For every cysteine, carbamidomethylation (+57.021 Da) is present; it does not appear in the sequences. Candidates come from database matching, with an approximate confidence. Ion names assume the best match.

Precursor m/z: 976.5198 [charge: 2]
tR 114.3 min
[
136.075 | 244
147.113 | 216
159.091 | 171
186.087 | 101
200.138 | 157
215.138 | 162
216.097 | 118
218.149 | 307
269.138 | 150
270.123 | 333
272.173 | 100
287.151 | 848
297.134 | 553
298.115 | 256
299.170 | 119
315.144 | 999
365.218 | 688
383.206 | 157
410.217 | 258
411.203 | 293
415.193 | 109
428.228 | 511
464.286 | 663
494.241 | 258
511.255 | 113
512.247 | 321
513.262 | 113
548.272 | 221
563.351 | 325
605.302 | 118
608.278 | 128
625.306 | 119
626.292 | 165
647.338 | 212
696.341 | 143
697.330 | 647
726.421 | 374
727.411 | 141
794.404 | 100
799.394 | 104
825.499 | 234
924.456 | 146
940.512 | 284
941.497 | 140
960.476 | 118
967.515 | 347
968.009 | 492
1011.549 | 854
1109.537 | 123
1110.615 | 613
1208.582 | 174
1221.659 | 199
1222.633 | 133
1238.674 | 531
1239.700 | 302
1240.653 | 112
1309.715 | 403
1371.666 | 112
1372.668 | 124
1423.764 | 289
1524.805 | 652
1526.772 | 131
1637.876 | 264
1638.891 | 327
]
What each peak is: 147.113 y1 | 218.149 y2 | 365.218 y3 | 464.286 y4 | 563.351 y5 | 726.421 y6 | 940.512 y8 | 1011.549 y9 | 1110.615 y10 | 1238.674 y11 | 1309.715 y12 | 1423.764 y13 | 1524.805 y14 | 1637.876 y15 | 315.144 b2 | 428.228 b3 | 200.138 y2-H2O | 1221.659 y11-NH3 | 297.134 b2-H2O | 298.115 b2-NH3 | 410.217 b3-H2O | 411.203 b3-NH3 | 512.247 b4-NH3 | 625.306 b5-H2O | 626.292 b5-NH3 | 696.341 b6-H2O | 697.330 b6-NH3 | 924.456 b8-NH3 | 1109.537 b10-H2O | 1371.666 b12-H2O | 287.151 a2 | 967.515 prec-H2O++ | 968.009 prec-NH3++ | 186.087 internal-NA | 215.138 internal-IT | 216.097 internal-TN | 299.170 internal-AQV | 415.193 internal-TNAQ | 136.075 imm Y | 159.091 imm W | 1372.668 b12-H2O M+1 | 1638.891 y15 M+1
Candidate peptides:
1) QWITNAQVADVYVVFAK | very high
PTMs: none; Formula: C92H138N22O25; Calculated mass: 1951.0203 Da; Precursor error: +2.4 ppm; Intensity explained: 80%; Backbone bonds with an ion: 14 of 16; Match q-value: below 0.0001

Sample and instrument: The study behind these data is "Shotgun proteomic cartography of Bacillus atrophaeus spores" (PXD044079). The sample under study is from Bacillus atrophaeus ATCC 9372. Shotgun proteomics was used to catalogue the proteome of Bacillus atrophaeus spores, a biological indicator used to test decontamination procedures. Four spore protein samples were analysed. The proteins were cleaved with trypsin. MS used: Q Exactive HF.